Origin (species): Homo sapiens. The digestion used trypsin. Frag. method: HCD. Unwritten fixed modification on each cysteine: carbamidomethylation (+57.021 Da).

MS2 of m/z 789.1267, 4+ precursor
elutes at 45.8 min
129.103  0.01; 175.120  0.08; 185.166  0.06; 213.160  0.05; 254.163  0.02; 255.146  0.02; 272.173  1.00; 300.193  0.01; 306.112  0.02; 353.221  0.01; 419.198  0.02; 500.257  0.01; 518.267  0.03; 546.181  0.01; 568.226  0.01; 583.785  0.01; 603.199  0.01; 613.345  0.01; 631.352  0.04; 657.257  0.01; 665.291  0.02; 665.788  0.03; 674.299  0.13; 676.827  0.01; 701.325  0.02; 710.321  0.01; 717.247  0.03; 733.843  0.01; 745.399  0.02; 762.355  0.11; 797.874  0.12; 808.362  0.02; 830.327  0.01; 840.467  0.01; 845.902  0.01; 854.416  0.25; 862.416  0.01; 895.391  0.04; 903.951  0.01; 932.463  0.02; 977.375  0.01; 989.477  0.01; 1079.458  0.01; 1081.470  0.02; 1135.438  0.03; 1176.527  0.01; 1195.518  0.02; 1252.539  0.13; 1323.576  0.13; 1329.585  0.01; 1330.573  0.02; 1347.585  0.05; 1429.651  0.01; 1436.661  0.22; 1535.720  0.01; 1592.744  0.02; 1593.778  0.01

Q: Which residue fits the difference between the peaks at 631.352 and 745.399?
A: The two peaks differ by 114.047; this matches asparagine (N), residue mass 114.043.

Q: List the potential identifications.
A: VLSAM[+15.9949]INSNDDNGVLAGNWSGTYTGGRDPR
Confidence in the match: almost certain

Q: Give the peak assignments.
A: 175.120: y1 | 185.166: a2 | 213.160: b2 | 254.163: y2-H2O | 255.146: y2-NH3 | 272.173: y2 | 300.193: b3 | 306.112: int SAM[+15.9949] | 353.221: b4-H2O | 419.198: int LSAM[+15.9949] | 500.257: b5-H2O | 518.267: b5 | 583.785: y11^2+ | 613.345: b6-H2O | 631.352: b6 | 676.827: y12^2+ | 733.843: y13^2+ | 745.399: b7 | 762.355: y14^2+ | 797.874: y15^2+ | 845.902: y16-NH3^2+ | 854.416: y16^2+ | 903.951: y17^2+ | 932.463: y18^2+ | 989.477: y19^2+ | 1176.527: b11 | 1329.585: b13-H2O | 1330.573: b13-NH3 | 1347.585: b13